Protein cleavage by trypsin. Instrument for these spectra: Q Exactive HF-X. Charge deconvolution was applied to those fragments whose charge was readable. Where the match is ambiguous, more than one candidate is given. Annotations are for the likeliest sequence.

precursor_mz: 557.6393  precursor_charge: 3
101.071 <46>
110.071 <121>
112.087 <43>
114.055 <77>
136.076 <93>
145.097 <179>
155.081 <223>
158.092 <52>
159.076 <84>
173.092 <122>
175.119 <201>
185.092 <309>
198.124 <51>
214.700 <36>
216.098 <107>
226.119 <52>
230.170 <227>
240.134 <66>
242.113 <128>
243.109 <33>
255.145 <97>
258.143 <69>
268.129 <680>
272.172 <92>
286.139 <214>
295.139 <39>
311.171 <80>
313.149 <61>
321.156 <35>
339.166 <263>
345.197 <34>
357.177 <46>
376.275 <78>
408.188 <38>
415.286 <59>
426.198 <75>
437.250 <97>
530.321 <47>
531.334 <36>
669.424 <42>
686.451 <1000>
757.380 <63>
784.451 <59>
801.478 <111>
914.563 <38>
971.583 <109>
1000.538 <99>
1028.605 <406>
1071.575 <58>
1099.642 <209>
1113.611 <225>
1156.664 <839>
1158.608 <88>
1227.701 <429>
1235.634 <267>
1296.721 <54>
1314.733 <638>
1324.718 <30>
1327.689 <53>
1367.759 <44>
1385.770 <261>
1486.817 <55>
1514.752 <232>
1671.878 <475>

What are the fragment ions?
* 175.119 = y1 +R
* 272.172 = y2 +P
* 686.451 = y4 +GK[+229.1629]
* 801.478 = y5 +D
* 914.563 = y6 +I
* 971.583 = y7 +G
* 1028.605 = y8 +G
* 1099.642 = y9 +A
* 1156.664 = y10 +G
* 1227.701 = y11 +A
* 1314.733 = y12 +S
* 1385.770 = y13 +A
* 1486.817 = y14 +T
* 114.055 = b1 +[+42.0106]-A
* 185.092 = b2 +A
* 286.139 = b3 +T
* 357.177 = b4 +A
* 158.092 = y1-NH3
* 255.145 = y2-NH3
* 669.424 = y4-NH3
* 784.451 = y5-NH3
* 1296.721 = y12-H2O
* 1367.759 = y13-H2O
* 268.129 = b3-H2O
* 339.166 = b4-H2O
* 426.198 = b5-H2O
* 258.143 = a3
* 145.097 = internal AT-CO
* 155.081 = internal AT-H2O
* 159.076 = internal AS
* 173.092 = internal AT
* 216.098 = internal SAG
* 243.109 = internal GAGG
* 415.286 = internal GK[+229.1629]
* 112.087 = imm R-NH3
* 230.170 = intact tag

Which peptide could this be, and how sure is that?
[+42.0106]-AATASAGAGGIDGK[+229.1629]PR - 0.99

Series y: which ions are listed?
y1, y2, y4, y5, y6, y7, y8, y9, y10, y11, y12, y13 and y14.

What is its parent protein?
Mitochondrial 2-oxoglutarate/malate carrier protein (SLC25A11, Q02978), residues 2 to 17.

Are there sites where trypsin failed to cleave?
No site was missed.

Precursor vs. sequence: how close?
Since the calculated m/z is 557.6390, the error works out to +0.6 ppm.